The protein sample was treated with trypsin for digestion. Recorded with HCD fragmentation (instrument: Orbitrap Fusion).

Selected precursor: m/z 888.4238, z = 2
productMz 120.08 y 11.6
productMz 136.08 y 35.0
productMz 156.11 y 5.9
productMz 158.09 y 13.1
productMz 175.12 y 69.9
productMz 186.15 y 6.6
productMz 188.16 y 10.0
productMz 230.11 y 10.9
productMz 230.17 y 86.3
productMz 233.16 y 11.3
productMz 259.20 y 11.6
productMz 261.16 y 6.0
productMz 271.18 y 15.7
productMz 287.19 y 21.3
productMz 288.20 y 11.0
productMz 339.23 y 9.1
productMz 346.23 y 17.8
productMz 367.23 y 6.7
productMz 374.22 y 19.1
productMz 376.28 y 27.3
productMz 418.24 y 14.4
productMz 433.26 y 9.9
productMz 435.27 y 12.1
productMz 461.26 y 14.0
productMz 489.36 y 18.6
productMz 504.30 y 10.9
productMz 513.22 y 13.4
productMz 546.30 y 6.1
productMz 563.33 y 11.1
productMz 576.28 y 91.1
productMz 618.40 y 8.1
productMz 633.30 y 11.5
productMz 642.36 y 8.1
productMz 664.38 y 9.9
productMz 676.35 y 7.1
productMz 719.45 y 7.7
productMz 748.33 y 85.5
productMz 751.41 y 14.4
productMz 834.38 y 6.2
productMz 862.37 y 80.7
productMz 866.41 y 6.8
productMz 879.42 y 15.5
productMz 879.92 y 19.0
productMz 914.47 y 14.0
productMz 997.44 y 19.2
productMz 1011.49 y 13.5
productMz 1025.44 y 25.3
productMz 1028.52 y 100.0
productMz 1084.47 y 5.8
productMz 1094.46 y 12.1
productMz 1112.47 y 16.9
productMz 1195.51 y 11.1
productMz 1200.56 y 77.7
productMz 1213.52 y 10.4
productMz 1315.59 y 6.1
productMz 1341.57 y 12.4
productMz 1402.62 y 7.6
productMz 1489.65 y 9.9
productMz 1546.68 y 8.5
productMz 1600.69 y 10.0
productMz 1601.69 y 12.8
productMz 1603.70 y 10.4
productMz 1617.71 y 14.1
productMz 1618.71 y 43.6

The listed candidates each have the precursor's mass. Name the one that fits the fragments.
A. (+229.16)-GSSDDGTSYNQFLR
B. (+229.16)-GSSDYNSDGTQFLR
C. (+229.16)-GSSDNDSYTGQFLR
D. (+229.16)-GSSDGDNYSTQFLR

Final answer: D, (+229.16)-GSSDGDNYSTQFLR.

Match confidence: 99%
Assignments: {"120.08": "imm(F)", "136.08": "imm(Y)", "158.09": "y1-17", "175.12": "y1", "230.11": "internal TQ", "230.17": "cleaved tag", "233.16": "internal FL-28", "259.20": "a1", "261.16": "internal FL", "271.18": "y2-17", "287.19": "b1", "288.20": "y2", "346.23": "a2", "374.22": "b2", "418.24": "y3-17", "433.26": "a3", "435.27": "y3", "461.26": "b3", "546.30": "y4-17", "563.33": "y4", "576.28": "b4", "633.30": "b5", "664.38": "y5", "748.33": "b6", "751.41": "y6", "834.38": "a7", "862.37": "b7", "879.42": "precursor-18^2", "879.92": "precursor-17^2", "914.47": "y7", "997.44": "a8", "1011.49": "y8-17", "1025.44": "b8", "1028.52": "y8", "1084.47": "a9", "1094.46": "b9-18", "1112.47": "b9", "1195.51": "b10-18", "1200.56": "y10", "1213.52": "b10", "1315.59": "y11", "1341.57": "b11", "1402.62": "y12", "1489.65": "y13"}